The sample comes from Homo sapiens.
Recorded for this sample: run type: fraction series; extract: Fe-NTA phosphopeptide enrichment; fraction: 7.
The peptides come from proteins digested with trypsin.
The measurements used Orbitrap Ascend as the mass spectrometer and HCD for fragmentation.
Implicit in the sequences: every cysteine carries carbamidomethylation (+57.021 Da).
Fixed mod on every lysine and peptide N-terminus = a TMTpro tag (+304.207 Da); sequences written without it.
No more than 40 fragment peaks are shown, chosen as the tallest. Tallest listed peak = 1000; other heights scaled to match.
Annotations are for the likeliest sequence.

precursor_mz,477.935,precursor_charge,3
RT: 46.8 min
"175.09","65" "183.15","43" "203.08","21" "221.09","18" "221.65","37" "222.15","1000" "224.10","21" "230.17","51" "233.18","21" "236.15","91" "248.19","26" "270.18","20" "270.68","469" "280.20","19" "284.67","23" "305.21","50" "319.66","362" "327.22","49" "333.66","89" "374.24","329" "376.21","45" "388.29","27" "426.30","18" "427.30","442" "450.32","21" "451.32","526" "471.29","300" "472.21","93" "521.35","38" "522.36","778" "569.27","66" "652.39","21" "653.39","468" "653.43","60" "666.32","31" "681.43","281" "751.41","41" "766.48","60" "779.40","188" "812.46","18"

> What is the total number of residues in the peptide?
A total of 7 residues.

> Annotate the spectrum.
{"522.36": "y2", "451.32": "y1", "653.39": "y3", "471.29": "b2-H3PO4", "681.43": "b4-H3PO4", "779.40": "b4", "472.21": "b1", "569.27": "b2", "175.09": "int. MA-CO", "766.48": "y4", "305.21": "intact tag", "751.41": "a4", "666.32": "b3", "203.08": "int. MA", "812.46": "b5-H3PO4"}

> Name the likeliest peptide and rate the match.
S(+79.97)PPLMAK
P(correct): 99%

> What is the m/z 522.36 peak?
m/z 522.36 is assigned as y2, that is, the last 2 residues (AK), charge 1+.

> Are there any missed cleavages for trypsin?
Count: 0.